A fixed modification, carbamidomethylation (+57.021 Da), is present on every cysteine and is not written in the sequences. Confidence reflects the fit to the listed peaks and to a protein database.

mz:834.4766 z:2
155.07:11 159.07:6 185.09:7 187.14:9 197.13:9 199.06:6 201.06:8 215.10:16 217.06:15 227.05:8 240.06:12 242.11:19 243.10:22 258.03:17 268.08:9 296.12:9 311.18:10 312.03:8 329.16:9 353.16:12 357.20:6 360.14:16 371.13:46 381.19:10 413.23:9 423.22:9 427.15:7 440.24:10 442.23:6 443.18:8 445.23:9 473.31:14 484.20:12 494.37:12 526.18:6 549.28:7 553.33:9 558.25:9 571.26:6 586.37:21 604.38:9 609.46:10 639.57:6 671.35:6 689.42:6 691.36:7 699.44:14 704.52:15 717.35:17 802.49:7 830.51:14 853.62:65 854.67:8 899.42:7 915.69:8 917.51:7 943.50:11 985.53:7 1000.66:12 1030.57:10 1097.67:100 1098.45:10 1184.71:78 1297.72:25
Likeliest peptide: IEQLSPFPFDLLLK[+8.0142] (99%)
PTMs: a heavy SILAC label on K14
Chemical formula: C75[13C]6H126N14[15N]2O21
Error: -2.3 ppm
Bond coverage: 11 of 13
Protein match: 2-oxoglutarate dehydrogenase complex component E1 (OGDH, Q02218)
Position in protein: 930-943
Organism: Homo sapiens
Neutral mass: 1666.939 Da
Order not fixed by the main ion series: I1-E2, P8-F9
Fragment ions: 155.07 -> y1 | 215.10 -> a2 | 243.10 -> b2 | 268.08 -> y2 | 353.16 -> b3-H2O | 371.13 -> b3 | 381.19 -> y3 | 427.15 -> y7 2+ | 484.20 -> b4 | 494.37 -> y4 | 549.28 -> y9 2+ | 553.33 -> b5-H2O | 571.26 -> b5 | 609.46 -> y5 | 704.52 -> y12-H2O 2+ | 853.62 -> y7 | 854.67 -> y7 isotope | 1000.66 -> y8 | 1097.67 -> y9 | 1184.71 -> y10 | 1297.72 -> y11

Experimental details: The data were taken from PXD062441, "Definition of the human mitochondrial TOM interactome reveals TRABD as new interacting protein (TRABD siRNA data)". This sample is of Homo sapiens origin. SILAC-labelled HEK293 Flp-In T-REx cells, siRNA knockdown for 72 h, equal lysate amounts mixed, urea lysis, reduction/alkylation, tryptic in-solution digestion; Vanquish Neo UHPLC coupled to Orbitrap Ascend Tribrid. The sample: strain: HEK293 Flp-In T-REx; material: whole cell lysate; medium: SILAC DMEM high glucose with 10% dialyzed FBS; time: 72 h after siRNA transfection; silac mix: TRABD siRNA versus non-targeting siRNA. The proteins had been digested by trypsin. Recorded with HCD fragmentation (instrument: Orbitrap Ascend). Fragment m/z values are accurate only to about 0.5.